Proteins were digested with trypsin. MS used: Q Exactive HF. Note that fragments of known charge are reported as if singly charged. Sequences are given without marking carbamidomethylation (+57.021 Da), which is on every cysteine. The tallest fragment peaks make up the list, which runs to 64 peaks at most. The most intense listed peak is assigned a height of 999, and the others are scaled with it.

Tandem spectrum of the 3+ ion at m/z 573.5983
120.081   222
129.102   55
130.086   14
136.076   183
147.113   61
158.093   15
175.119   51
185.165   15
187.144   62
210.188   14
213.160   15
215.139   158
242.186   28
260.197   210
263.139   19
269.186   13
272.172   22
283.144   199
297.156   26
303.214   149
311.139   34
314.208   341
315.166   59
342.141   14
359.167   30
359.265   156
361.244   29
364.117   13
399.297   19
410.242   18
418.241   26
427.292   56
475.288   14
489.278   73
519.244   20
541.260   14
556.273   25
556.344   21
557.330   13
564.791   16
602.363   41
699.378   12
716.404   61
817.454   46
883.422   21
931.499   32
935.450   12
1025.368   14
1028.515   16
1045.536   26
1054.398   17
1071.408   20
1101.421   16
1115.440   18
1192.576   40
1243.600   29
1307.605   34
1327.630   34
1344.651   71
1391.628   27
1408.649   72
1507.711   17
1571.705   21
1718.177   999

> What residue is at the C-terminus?
Arginine, i.e. R.

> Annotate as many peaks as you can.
[(175.119, "y1"), (303.214, "y2"), (418.241, "y3"), (489.278, "y4"), (602.363, "y5"), (716.404, "y6"), (817.454, "y7"), (931.499, "y8"), (1045.536, "y9"), (1192.576, "y10"), (1307.605, "y11"), (1408.649, "y12"), (1571.705, "y13"), (311.139, "b2"), (158.093, "y1-NH3"), (699.378, "y6-NH3"), (1028.515, "y9-NH3"), (1243.600, "y11-CH4SO"), (1344.651, "y12-CH4SO"), (1391.628, "y12-NH3"), (1507.711, "y13-CH4SO"), (283.144, "a2"), (315.166, "internal-ADK"), (364.117, "internal-TDM[Oxidation]"), (120.081, "imm F"), (136.076, "imm Y")]

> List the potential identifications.
FYTDM[Oxidation]NNTNIADKR (confident)